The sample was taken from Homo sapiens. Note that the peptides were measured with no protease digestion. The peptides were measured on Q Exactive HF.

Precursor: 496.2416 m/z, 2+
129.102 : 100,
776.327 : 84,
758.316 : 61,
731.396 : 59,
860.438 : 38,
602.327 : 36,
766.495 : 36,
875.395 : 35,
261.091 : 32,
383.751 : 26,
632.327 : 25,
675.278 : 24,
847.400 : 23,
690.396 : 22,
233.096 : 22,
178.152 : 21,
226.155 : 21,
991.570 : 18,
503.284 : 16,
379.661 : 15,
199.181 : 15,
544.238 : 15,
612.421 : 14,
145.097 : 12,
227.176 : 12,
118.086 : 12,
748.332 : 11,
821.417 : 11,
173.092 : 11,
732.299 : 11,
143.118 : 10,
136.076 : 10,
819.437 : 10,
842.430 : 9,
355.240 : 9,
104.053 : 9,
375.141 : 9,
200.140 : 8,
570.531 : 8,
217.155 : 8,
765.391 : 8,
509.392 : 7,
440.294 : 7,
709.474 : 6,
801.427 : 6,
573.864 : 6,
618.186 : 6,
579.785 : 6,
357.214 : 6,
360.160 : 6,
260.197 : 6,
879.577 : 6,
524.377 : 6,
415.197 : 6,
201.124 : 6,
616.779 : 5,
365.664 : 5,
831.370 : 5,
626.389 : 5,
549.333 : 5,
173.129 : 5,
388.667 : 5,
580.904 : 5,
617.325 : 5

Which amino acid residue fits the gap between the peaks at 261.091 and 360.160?
Taking the difference yields 99.069, in agreement with valine (V), residue mass 99.068.

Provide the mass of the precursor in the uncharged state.
Subtract 1.00728 from the m/z and multiply the result by 2: 990.469 Da.

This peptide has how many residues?
The peptide has 9 residues.

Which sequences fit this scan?
MEVEGGEKL (99%)

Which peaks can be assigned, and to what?
immonium M = 104.053; a_2 = 233.096; y_2 = 260.197; b_2 = 261.091; b_3 = 360.160; y_5 = 503.284; y_6 = 632.327; y_7 = 731.396; y_8-H2O = 842.430; y_8 = 860.438

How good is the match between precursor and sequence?
We calculate m/z 496.2419, so the error is -0.6 ppm.

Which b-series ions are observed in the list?
b2 and b3.

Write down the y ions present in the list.
y2, y5, y6, y7 and y8.

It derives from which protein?
Calcium-dependent secretion activator 1 (CADPS, Q9ULU8), residues 423 to 431.